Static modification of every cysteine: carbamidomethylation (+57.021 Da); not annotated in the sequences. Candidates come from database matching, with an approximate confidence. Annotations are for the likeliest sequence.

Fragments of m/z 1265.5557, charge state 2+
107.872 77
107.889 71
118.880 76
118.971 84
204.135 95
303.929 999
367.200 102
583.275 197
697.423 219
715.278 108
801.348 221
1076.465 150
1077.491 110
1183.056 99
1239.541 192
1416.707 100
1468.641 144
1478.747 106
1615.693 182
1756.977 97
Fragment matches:
* 204.135 = y2 +GK
* 367.200 = y3 +Y
* 583.275 = y5 +TD
* 801.348 = y7 +SM
* 1076.465 = y9 +FQ
* 1239.541 = y10 +Y
* 1468.641 = y12 +TQ
* 715.278 = b7
Best hit: ADGPDMQSLFTQYFQSMTDYGK
Match confidence: probable
Modified residues: none
Elemental formula: C111H160N26O38S2
Calculated monoisotopic mass: 2529.0828 Da
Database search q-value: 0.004
Protein match: Apolipoprotein A-II (Apoa2, P09813)
Location: 25-46
Species: Mus musculus
Cleavage: one end was not made by the enzyme

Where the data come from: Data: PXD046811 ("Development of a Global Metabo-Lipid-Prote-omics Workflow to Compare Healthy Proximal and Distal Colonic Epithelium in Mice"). Sample origin: Mus musculus. Recorded for this sample: genotype: wild type; health: healthy. The protein sample was treated with trypsin for digestion. Note that the data were acquired on Q Exactive HF-X with HCD fragmentation.